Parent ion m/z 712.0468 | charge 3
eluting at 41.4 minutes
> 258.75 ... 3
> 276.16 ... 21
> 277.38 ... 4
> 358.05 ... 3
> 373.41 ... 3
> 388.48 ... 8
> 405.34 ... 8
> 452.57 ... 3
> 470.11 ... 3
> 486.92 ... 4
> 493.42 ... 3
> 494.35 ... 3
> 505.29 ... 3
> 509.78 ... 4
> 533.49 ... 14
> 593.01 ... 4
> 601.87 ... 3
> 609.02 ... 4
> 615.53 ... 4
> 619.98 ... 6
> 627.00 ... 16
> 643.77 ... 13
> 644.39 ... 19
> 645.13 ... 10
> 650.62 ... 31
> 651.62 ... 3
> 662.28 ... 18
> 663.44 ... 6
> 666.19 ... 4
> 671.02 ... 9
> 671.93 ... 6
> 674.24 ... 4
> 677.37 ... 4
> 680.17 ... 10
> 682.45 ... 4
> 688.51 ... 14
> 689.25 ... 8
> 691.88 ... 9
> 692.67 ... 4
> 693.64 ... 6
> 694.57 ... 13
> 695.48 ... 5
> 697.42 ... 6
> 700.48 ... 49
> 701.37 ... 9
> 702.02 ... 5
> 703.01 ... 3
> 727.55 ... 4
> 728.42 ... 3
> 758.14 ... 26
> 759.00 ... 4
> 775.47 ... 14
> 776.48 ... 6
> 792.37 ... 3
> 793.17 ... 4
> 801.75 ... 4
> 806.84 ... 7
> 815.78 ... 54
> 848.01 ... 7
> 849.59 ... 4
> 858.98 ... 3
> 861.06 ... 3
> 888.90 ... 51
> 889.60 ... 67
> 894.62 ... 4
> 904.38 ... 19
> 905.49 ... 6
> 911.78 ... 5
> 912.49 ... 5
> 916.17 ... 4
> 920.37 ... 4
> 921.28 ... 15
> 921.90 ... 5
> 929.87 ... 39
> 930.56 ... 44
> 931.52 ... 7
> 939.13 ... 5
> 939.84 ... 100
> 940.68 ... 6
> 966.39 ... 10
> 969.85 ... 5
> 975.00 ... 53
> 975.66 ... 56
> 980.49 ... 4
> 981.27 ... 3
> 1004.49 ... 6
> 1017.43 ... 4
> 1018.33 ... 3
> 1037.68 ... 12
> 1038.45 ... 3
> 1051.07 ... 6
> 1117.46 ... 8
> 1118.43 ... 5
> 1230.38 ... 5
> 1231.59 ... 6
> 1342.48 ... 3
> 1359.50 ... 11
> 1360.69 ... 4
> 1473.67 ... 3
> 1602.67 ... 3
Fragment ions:
ion	m/z
y2 +TR	276.16
y3 +E	405.34
y4 +K	533.49
y5 +E	662.28
y6 +I	775.47
y6^2	388.48
y7 +E	904.38
y8 +L	1017.43
y10^2 +RI	643.77
y12^2 +ID	758.14
y13^2 +D	815.78
y14^2 +F	888.90
y15^2 +T	939.84
y15^3	627.00
y16^2 +A	975.00
y16^3	650.62
y17^3 +N	688.51
b4	358.05
b5 +F	505.29
b9	1004.49
b10 +I	1117.46
b12 +LE	1359.50
b12^2	680.17
b16^2	929.87
b17^2 +T	980.49
y16-H2O^2 or y16-NH3^2	966.39
y5 isotope	663.44
y6 isotope	776.48
y7 isotope	905.49
y8 isotope	1018.33
b10 isotope	1118.43
b12 isotope	1360.69
Best match: ANATFDIDRILEIEKETR - 99%
Mods: none | Monoisotopic mass: 2133.1066 Da | Precursor mass error: +5.6 ppm | Bonds covered: 16 of 17 | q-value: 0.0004 | Protein's organism: Trichococcus patagoniensis | Observed mass: 2133.119 Da | Order taken from the database: I7-D8

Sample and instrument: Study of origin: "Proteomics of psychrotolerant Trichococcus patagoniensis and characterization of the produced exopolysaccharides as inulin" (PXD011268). The sample was prepared from Trichococcus patagoniensis. Digest: trypsin. MS2 spectra: CID, acquired on LTQ Orbitrap. MS2 resolution: low (0.5 m/z tolerance).